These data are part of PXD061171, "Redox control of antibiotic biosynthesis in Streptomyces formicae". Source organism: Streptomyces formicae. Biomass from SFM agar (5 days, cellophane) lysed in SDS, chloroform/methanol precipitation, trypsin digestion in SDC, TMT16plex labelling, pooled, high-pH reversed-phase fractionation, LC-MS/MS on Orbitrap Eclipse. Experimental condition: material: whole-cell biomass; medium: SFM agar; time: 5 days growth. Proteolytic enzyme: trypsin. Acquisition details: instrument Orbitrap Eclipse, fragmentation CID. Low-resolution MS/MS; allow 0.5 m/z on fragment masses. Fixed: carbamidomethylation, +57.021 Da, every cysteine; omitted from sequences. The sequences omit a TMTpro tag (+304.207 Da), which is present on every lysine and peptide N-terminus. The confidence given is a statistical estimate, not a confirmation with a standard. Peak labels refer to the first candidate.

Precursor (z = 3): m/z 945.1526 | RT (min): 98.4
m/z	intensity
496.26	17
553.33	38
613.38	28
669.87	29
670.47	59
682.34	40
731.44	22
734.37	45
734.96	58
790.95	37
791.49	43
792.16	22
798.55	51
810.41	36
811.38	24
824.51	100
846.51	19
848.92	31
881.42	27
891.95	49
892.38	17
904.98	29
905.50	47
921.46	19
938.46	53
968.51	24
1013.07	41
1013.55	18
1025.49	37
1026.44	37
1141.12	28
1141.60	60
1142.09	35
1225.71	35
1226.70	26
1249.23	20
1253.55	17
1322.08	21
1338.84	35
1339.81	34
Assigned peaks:
496.26,y4+
553.33,y5+
613.38,b8++
669.87,b9++
682.34,y6+
731.44,b4+
790.95,b11++
810.41,y7+
811.38,y7+ iso1
846.51,b5+
848.92,b12++
881.42,y8+
904.98,b13++
921.46,y9-NH3+
938.46,y9+
968.51,b15-H2O++ or b15-NH3++
1025.49,y10+
1141.12,b18++
1225.71,b8+
1226.70,b8+ iso1
1253.55,y12+
1338.84,b9+
1339.81,b9+ iso1
Possible peptides:
1) LLTVDSYEIELDLSGAQEGGTYR | 99%
Modifications: only the fixed ones | Theoretical neutral mass: 2832.4354 Da | Matched intensity: 49% | Bond coverage: 13 of 22 | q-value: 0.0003 | Species: Streptomyces formicae | Precursor neutral mass: 2832.436 Da | Order not fixed by the main ion series: L1-V4, S6-E8, E10-L11, G20-R23